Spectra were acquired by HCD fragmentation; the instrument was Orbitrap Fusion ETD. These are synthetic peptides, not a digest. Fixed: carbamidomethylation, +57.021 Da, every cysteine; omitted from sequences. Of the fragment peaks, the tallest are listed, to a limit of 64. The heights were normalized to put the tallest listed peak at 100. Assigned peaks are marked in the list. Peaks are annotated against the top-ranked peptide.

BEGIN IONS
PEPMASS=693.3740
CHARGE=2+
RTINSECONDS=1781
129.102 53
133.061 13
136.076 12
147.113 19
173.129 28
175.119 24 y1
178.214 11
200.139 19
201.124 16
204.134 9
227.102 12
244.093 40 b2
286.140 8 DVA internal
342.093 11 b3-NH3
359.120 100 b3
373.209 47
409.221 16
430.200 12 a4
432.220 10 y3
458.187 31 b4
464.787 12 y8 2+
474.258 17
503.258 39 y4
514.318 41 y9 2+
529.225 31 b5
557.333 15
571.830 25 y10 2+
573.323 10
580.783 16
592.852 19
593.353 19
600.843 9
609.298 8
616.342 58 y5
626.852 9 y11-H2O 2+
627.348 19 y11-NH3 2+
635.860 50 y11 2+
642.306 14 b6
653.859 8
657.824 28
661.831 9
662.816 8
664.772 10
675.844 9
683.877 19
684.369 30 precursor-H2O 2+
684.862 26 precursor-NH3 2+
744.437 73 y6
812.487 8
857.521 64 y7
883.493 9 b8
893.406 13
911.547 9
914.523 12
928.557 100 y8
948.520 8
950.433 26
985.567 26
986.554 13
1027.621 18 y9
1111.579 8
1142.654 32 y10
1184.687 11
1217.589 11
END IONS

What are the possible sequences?
DQDVALKLAQER
Certainty: very strong

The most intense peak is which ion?
The ion y8 accounts for m/z 928.557: the last 8 residues (ALKLAQER), charge 1+.

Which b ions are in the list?
b2, b3, b4, b5, b6 and b8.

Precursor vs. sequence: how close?
Since the calculated m/z is 693.3728, the error works out to +1.7 ppm.